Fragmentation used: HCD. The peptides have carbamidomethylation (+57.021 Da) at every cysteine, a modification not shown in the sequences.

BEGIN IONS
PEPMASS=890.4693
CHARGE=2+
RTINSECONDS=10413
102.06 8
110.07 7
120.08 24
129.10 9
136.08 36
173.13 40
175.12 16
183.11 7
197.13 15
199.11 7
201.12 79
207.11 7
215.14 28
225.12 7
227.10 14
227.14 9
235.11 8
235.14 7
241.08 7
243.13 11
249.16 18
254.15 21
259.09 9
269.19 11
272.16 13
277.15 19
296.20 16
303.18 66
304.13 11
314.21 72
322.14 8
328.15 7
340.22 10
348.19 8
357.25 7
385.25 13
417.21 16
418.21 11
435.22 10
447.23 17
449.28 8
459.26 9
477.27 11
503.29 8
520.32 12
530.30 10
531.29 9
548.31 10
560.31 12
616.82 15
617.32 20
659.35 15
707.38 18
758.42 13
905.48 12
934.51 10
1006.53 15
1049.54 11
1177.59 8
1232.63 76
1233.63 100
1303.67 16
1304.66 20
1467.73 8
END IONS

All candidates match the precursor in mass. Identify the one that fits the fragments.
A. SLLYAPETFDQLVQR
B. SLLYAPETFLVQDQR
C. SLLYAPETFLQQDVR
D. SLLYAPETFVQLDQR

D.

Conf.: 99%
Assignments: y10 isotope = 1233.63 | b2 = 201.12 | y10 = 1232.63 | b3 = 314.21 | y2 = 303.18 | a2 = 173.13 | Y immonium = 136.08 | F immonium = 120.08 | y11 isotope = 1304.66 | y10^2 isotope = 617.32 | int. LY = 277.15 | int. LY-CO = 249.16 | y11 = 1303.67 | b3-H2O = 296.20 | y1 = 175.12 | y8 = 1006.53 | y10^2 = 616.82 | y5 = 659.35 | int. PE = 227.10 | y6 = 758.42 | a5 = 520.32 | y7 = 905.48 | b4 = 477.27 | y3 = 418.21 | b5 = 548.31 | b5-H2O = 530.30 | b4-H2O = 459.26 | y4 = 531.29 | int. YA = 235.11 | int. LYA = 348.19 | E immonium = 102.06 | a4 = 449.28 | int. PE-CO = 199.11 | int. PET = 328.15 | b2-H2O = 183.11 | int. YA-CO = 207.11